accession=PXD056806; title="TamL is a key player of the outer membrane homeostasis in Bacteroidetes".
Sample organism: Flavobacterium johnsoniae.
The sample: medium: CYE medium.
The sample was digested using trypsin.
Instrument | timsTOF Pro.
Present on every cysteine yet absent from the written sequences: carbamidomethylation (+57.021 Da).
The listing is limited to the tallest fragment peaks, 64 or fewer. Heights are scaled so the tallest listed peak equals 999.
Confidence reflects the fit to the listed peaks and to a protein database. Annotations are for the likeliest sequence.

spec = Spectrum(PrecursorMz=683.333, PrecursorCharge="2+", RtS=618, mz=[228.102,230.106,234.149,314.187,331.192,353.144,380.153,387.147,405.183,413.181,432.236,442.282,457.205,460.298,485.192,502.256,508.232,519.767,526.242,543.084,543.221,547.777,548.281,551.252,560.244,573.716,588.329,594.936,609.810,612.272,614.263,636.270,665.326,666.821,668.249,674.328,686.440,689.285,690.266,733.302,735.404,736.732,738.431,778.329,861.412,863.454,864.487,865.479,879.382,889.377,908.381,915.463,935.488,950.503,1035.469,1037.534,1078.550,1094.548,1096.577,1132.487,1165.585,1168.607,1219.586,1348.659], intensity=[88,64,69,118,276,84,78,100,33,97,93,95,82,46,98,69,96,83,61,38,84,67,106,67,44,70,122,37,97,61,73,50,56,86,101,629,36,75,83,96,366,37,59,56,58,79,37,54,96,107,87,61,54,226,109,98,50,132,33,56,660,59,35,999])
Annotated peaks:
- y2, 234.15
- y3, 331.19
- y5, 588.33
- y6, 735.40
- y7, 863.45
- y7(2+), 432.24
- y8, 950.50
- y9, 1037.53
- y10, 1094.55
- y10(2+), 547.78
- y11, 1165.59
- b8, 778.33
- b10, 1035.47
- y12-17, 1219.59
- y12-18(2+), 609.81
- b6-18, 485.19
- b9-18, 889.38
- precursor-18(2+), 674.33
Putative peptide: EAAGSSQFEKPSK, firm
Modified residues: none | Molecular formula: C58H92N16O22 | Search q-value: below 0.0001 | Taxon: Flavobacterium johnsoniae | Measured neutral mass: 1364.651 Da | Stretches of unproven order: E1-A2, E9-K10, S12-K13